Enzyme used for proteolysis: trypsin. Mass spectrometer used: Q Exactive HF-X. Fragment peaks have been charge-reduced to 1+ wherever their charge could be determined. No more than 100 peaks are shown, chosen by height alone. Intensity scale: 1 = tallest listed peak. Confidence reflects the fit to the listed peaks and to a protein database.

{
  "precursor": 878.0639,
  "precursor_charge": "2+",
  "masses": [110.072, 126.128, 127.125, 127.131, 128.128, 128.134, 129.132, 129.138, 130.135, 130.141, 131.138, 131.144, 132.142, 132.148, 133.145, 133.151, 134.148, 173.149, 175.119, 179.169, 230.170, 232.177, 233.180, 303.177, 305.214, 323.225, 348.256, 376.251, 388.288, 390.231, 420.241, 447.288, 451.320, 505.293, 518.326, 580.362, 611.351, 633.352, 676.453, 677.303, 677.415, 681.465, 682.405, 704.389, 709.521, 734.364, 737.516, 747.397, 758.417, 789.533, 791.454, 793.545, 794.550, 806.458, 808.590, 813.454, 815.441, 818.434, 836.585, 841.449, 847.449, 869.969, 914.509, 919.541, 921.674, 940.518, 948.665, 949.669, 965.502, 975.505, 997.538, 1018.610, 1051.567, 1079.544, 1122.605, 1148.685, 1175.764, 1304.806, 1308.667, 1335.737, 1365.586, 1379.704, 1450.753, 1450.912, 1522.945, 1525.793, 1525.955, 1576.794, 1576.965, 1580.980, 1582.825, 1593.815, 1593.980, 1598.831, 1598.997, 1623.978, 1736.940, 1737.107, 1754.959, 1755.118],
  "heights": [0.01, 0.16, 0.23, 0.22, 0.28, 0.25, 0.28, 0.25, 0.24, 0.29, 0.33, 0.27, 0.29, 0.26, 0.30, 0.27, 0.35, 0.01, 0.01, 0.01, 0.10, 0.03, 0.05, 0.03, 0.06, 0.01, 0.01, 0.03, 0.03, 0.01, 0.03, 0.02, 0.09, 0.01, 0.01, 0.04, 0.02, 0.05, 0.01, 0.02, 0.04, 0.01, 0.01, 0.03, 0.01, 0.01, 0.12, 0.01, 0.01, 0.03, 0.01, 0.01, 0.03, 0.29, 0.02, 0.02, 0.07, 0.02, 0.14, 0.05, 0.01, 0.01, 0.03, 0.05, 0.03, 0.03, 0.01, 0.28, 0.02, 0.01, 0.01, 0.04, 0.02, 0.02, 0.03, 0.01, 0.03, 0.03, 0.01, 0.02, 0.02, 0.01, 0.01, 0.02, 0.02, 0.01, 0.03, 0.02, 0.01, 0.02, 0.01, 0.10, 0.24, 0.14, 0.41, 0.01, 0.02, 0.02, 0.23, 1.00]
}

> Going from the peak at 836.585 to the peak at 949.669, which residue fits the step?
The residue mass of leucine or isoleucine (L/I) is 113.084, which matches the gap of 113.084.

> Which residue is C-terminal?
K = lysine.

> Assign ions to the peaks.
y1 +K[TMTpro] 451.320, y2 +E 580.362, y4 +PE 806.458, y5 +I 919.541, y6 +V 1018.610, b1 +[TMTpro]-K[TMTpro] 737.516, b2 +V 836.585, b3 +I 949.669, b5 +PE 1175.764, b6 +E 1304.806, a1 709.521, a2 808.590, a3 921.674, prec 1755.118, cleaved tag 305.214, tag reporter 126.128, tag reporter 127.125, tag reporter 127.131, tag reporter 128.128, tag reporter 128.134, tag reporter 129.132, tag reporter 129.138, tag reporter 130.135, tag reporter 130.141, tag reporter 131.138, tag reporter 131.144, tag reporter 132.142, tag reporter 132.148, tag reporter 133.145, tag reporter 133.151, tag reporter 134.148

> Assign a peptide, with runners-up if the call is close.
[TMTpro]-K[TMTpro]VIPEEK[TMTpro]
ID confidence: 0.95

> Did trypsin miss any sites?
1 altogether: after K1.